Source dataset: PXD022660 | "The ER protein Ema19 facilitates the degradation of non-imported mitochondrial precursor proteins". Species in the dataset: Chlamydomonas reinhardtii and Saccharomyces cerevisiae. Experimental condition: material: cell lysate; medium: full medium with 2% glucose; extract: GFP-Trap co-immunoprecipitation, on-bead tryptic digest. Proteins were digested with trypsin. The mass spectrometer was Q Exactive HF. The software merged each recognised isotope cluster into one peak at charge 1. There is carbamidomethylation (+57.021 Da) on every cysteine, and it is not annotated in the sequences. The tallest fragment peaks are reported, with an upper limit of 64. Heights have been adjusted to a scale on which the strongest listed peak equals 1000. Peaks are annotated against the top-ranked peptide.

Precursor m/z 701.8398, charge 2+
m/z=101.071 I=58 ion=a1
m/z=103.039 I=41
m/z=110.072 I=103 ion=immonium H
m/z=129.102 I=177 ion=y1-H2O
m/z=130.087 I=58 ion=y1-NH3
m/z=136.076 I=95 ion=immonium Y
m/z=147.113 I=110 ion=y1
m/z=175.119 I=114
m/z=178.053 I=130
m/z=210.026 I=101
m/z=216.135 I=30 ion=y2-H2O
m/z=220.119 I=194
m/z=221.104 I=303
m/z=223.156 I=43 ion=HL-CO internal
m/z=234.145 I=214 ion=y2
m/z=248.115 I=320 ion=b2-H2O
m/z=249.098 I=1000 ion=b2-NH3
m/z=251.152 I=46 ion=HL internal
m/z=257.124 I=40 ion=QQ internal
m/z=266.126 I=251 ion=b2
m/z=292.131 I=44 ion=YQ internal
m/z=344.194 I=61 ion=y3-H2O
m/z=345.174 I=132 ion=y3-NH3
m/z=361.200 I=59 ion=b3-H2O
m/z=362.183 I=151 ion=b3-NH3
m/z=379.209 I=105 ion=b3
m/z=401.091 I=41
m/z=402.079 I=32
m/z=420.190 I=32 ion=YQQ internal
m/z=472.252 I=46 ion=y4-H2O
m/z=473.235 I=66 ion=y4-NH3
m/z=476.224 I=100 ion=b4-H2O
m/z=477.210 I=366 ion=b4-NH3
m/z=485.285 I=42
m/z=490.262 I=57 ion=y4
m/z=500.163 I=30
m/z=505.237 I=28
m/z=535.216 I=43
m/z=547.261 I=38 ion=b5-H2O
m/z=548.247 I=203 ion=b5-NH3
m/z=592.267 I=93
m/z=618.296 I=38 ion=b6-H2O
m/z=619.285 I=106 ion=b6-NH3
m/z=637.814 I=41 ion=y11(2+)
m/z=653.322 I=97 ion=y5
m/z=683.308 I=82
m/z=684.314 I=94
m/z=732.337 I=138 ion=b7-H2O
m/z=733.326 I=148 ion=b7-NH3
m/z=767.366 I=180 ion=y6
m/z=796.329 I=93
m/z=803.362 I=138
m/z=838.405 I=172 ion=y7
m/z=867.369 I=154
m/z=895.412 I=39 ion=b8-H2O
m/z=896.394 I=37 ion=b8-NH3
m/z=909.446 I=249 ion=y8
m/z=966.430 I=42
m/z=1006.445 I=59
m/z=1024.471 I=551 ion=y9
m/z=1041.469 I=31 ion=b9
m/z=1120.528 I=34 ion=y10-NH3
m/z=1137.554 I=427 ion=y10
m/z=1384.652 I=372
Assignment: QHLDAANYQQSK
How sure: firm
Modified residues: none
Molecular formula: C59H91N19O21
Calculated mass: 1401.6637 Da
Precursor error: +1.0 ppm
Share of listed intensity explained: 74%
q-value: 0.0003
Protein match: Eukaryotic translation initiation factor 3 subunit A (RPG1, P38249)
Protein's organism: Saccharomyces cerevisiae
Neutral mass: 1401.665 Da
Order not shown by the fragments: none